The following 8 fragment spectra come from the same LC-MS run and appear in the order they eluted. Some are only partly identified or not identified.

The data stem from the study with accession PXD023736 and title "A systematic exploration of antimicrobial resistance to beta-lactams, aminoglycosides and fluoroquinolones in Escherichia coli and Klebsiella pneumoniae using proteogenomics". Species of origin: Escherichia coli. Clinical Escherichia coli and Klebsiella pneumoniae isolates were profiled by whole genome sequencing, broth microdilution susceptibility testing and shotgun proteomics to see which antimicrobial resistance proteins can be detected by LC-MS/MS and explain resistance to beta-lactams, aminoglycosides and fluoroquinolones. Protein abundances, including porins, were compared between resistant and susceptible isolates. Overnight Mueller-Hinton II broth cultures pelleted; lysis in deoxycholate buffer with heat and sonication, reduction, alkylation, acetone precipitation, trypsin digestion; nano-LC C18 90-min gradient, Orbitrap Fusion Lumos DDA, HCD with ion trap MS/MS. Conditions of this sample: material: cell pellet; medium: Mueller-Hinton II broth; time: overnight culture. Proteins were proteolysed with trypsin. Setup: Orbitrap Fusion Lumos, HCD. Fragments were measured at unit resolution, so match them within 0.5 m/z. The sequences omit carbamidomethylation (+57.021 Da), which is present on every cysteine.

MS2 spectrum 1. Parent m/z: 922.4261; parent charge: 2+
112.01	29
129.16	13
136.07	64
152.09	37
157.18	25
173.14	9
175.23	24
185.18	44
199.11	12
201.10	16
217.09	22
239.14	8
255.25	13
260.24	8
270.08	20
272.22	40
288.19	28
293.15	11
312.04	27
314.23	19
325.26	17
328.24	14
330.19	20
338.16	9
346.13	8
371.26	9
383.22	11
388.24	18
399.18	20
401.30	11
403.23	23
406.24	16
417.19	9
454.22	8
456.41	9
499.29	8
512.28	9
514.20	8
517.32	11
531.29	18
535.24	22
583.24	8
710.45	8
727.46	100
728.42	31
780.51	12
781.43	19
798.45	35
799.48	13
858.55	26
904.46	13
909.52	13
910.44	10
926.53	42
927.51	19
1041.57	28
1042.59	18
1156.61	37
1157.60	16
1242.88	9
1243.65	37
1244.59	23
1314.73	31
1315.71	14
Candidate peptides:
  LAESEASN(deam)DQAPVQMPR | 65%
  LAESEASNDQ(deam)APVQMPR | 30%
The fragments leave the site open.
Taxon: Escherichia coli
Assignments (first sequence): 175.23: y1+, 272.22: y2+, 403.23: y3+, 531.29: y4+, 727.46: y6+, 798.45: y7+, 926.53: y8+, 1041.57: y9+, 1156.61: y10+, 1243.65: y11+, 1314.73: y12+, 185.18: b2+, 314.23: b3+, 401.30: b4+, 255.25: y2-NH3+, 514.20: y4-NH3+, 710.45: y6-NH3+, 780.51: y7-H2O+, 781.43: y7-NH3+, 909.52: y8-NH3+, 383.22: b4-H2O+, 512.28: b5-H2O+, 583.24: b6-H2O+, 157.18: a2+ or y1-H2O+, 728.42: y6+ isotope, 799.48: y7+ isotope, 927.51: y8+ isotope, 1042.59: y9+ isotope, 1157.60: y10+ isotope, 1244.59: y11+ isotope, 1315.71: y12+ isotope

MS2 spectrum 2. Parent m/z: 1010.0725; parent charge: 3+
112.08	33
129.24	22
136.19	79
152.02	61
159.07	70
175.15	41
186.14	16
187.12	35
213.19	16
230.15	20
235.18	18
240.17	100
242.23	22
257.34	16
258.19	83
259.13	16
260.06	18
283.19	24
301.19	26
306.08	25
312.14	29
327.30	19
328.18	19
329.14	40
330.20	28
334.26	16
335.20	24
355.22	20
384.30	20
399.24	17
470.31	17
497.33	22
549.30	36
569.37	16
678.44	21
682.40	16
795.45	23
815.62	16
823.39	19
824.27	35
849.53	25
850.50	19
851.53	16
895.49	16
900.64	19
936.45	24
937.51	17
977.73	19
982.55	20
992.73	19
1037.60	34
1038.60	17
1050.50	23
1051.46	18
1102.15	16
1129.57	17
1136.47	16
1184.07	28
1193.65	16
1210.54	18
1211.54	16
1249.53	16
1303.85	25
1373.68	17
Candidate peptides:
  ASVAWFYEGCGHCEYCNSGNETLCR with an M+1 precursor | 85%
Taxon: Escherichia coli; Stretches of unproven order: A1-V3, W5-Y7, G9-E14, G19-N20, T22-L23
Assignments: 175.15: y1+, 335.20: y2+, 549.30: y4+, 678.44: y5+, 849.53: y7+, 936.45: y8+, 1050.50: y9+, 1210.54: y10+, 1373.68: y11+, 1037.60: y17++, 1102.15: y18++, 258.19: b3+, 329.14: b4+, 240.17: b3-H2O+, 497.33: b5-H2O+, 230.15: a3+, 301.19: a4+, 136.19: imm Y, 937.51: y8+ isotope, 1051.46: y9+ isotope, 1211.54: y10+ isotope

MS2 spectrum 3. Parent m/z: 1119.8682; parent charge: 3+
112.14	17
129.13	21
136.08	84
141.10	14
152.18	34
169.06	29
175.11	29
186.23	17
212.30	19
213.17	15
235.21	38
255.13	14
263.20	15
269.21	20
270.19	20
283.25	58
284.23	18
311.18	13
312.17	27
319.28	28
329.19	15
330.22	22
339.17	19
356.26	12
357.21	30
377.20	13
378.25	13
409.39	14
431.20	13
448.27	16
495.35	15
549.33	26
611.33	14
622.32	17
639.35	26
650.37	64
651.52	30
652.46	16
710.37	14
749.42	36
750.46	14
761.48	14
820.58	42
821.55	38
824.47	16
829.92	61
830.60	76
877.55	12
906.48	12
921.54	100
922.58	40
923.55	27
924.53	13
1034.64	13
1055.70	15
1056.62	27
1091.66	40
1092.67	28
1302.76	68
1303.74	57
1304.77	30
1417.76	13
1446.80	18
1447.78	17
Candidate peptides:
  YVDNFGKVTETYPANPNGSPN(deam)GITAVTTESGR | 65%
  YVDNFGKVTETYPANPN(deam)GSPNGITAVTTESGR | 30%
The fragments leave the site open.
Taxon: Escherichia coli
Assignments (first sequence): 175.11: y1+, 319.28: y3+, 448.27: y4+, 549.33: y5+, 650.37: y6+, 749.42: y7+, 820.58: y8+, 921.54: y9+, 1034.64: y10+, 1091.66: y11+, 1303.74: y13+, 1447.78: y15+, 829.92: y17++, 263.20: b2+, 378.25: b3+, 639.35: b5+, 824.47: b7+, 1417.76: b12+, 431.20: y4-NH3+, 622.32: b5-NH3+, 906.48: b8-NH3+, 1446.80: b28-H2O++, 235.21: a2+, 611.33: a5+, 136.08: imm Y, 651.52: y6+ isotope, 750.46: y7+ isotope, 1092.67: y11+ isotope, 1304.77: y13+ isotope

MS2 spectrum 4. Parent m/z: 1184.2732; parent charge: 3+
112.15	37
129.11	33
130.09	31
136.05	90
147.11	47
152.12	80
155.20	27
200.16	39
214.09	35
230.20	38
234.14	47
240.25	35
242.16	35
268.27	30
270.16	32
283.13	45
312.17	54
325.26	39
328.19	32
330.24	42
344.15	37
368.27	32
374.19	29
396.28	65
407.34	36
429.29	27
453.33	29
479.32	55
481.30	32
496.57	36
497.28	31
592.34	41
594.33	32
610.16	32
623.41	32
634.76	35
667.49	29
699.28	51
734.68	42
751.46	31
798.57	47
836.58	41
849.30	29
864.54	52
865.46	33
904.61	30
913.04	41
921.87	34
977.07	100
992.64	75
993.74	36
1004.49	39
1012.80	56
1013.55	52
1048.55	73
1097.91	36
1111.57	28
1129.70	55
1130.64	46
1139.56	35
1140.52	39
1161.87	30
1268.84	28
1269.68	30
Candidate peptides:
  RLHSEQLQFEQAQTQQAAVQVPGIQTLGTQSQ with an M+1 precursor | 30%
  RLHSEQLQFEQ(deam)AQTQQAAVQVPGIQTLGTQSQ | 20%
  RLHSEQLQ(deam)FEQAQTQQAAVQVPGIQTLGTQSQ | 15%
  RLHSEQLQFEQAQTQQ(deam)AAVQVPGIQTLGTQSQ | 10%
The 1 Da shift has two readings: isotope or deamidation.
Assignments (first sequence): 147.11: y1+, 234.14: y2+, 1129.70: y11+, 407.34: b3+, 623.41: b5+, 751.46: b6+, 864.54: b7+, 992.64: b8+, 1268.84: b10+, 798.57: b13++, 849.30: b14++, 913.04: b15++, 977.07: b16++, 1012.80: b17++, 1097.91: b19++, 1161.87: b20++, 1111.57: y11-H2O+, 129.11: y1-H2O+ or a1+, 865.46: b7+ isotope, 993.74: b8+ isotope, 1130.64: y11+ isotope

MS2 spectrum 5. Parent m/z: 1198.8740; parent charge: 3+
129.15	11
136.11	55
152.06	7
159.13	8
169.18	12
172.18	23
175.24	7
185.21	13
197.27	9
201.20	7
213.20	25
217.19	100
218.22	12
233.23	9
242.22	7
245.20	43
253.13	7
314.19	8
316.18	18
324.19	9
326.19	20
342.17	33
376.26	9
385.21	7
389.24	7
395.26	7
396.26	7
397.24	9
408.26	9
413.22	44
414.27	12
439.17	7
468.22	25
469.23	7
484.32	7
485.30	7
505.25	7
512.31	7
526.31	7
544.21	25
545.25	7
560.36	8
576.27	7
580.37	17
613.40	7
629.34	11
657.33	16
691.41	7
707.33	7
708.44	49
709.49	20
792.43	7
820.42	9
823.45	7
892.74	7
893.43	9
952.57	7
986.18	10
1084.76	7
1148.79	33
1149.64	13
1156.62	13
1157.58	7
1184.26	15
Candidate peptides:
  MIYPDEAMLYAPVEWHDCSEGFEDIRYEK with an M+1 precursor | 90%
Taxon: Escherichia coli; Stretches of unproven order: M1-I2, D5-A7, M8-Y10, P12-E14, W15-E20, G21-F22, I25-R26, Y27-K29
Assignments: 439.17: y3+, 708.44: y5+, 823.45: y6+, 952.57: y7+, 1156.62: y9+, 986.18: y15++, 1148.79: y18++, 1184.26: y19++, 245.20: b2+, 408.26: b3+, 505.25: b4+, 820.42: b7+, 129.15: y1-H2O+, 691.41: y5-NH3+, 217.19: a2+, 792.43: a7+, 136.11: imm Y, 159.13: imm W, 709.49: y5+ isotope, 1157.58: y9+ isotope

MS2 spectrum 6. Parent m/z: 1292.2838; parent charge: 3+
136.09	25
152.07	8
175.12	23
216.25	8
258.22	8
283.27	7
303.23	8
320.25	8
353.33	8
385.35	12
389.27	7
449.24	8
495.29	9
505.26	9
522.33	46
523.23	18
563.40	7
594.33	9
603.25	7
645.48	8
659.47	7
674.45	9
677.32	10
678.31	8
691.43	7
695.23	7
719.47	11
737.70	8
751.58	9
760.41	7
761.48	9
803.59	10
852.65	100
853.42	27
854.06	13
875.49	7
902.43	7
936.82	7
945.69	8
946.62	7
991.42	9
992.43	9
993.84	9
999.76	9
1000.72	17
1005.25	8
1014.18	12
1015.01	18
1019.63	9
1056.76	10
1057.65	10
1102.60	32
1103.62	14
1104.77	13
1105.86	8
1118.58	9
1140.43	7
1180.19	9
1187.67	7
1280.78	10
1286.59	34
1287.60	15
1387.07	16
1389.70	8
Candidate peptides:
  YRENRPGYPAIAISDVSHISCVGN(deam)DFGFNDIFSR | 50%
  YRENRPGYPAIAISDVSHISCVGNDFGFN(deam)DIFSR | 15%
  YRENRPGYPAIAISDVSHISCVGNDFGFNDIFSR with an M+1 precursor | 15%
Assignments (first sequence): 175.12: y1+, 522.33: y4+, 1102.60: y9+, 1389.70: y12+, 993.84: y17++, 320.25: b2+, 449.24: b3+, 563.40: b4+, 719.47: b5+, 659.47: b11++, 852.65: b15++, 945.69: b17++, 1014.18: b18++, 1387.07: b25++, 505.26: y4-NH3+, 303.23: b2-NH3+, 1019.63: b8-NH3+, 1005.25: b18-H2O++, 691.43: a5+, 751.58: y6+ or b13++, 1286.59: prec-H2O+++, 136.09: imm Y, 523.23: y4+ isotope, 1103.62: y9+ isotope

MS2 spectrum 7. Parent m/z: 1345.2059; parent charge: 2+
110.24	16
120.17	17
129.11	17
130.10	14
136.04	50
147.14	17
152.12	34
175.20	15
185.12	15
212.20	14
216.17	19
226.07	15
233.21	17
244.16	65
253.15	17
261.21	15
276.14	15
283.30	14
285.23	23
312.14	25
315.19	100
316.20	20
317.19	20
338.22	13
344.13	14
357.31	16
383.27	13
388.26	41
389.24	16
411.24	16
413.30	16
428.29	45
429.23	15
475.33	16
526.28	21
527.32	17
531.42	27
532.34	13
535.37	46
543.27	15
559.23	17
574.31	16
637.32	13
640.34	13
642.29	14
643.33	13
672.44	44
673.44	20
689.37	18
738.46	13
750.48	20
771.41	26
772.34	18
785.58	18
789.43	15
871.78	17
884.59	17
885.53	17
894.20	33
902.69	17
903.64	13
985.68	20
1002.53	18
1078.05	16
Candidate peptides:
  NEALMTEILHDHAIDTVIHFAGLK with an M+1 precursor | 99%
Taxon: Escherichia coli; Stretches of unproven order: N1-E2, T6-E7, L9-D15, A21-L23
Assignments: 147.14: y1+, 388.26: y4+, 535.37: y5+, 672.44: y6+, 785.58: y7+, 884.59: y8+, 985.68: y9+, 894.20: y16++, 244.16: b2+, 315.19: b3+, 428.29: b4+, 559.23: b5+, 789.43: b7+, 129.11: y1-H2O+, 226.07: b2-H2O+, 411.24: b4-NH3+, 642.29: b6-H2O+, 771.41: b7-H2O+, 216.17: a2+, 110.24: imm H, 120.17: imm F, 429.23: b4+ isotope, 673.44: y6+ isotope

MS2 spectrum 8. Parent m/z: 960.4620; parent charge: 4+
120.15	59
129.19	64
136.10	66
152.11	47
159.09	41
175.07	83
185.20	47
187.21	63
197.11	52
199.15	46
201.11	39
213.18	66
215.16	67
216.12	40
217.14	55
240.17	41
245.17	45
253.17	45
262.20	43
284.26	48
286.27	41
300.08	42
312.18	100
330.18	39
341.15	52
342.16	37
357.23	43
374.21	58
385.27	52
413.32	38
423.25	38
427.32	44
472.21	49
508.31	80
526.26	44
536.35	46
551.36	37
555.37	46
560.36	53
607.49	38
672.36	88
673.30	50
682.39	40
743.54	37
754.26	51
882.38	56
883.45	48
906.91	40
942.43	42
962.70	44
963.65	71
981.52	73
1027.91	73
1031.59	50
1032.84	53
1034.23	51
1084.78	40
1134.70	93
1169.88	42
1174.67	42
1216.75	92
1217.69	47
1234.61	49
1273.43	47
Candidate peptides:
  ITDTSSVFNTDLLYTIELGHGLN(deam)VAECMAHSAMAR | 65%
  ITDTSSVFNTDLLYTIELGHGLNVAECMAHSAMAR with an M+1 precursor | 10%
The 1 Da shift has two readings: isotope or deamidation.
Assignments (first sequence): 175.07: y1+, 672.36: y6+, 743.54: y7+, 1034.23: y9+, 1234.61: y11+, 906.91: y17++, 963.65: y18++, 1027.91: y19++, 1084.78: y20++, 1216.75: y22++, 1273.43: y23++, 215.16: b2+, 330.18: b3+, 187.21: a2+, 120.15: imm F, 136.10: imm Y, 673.30: y6+ isotope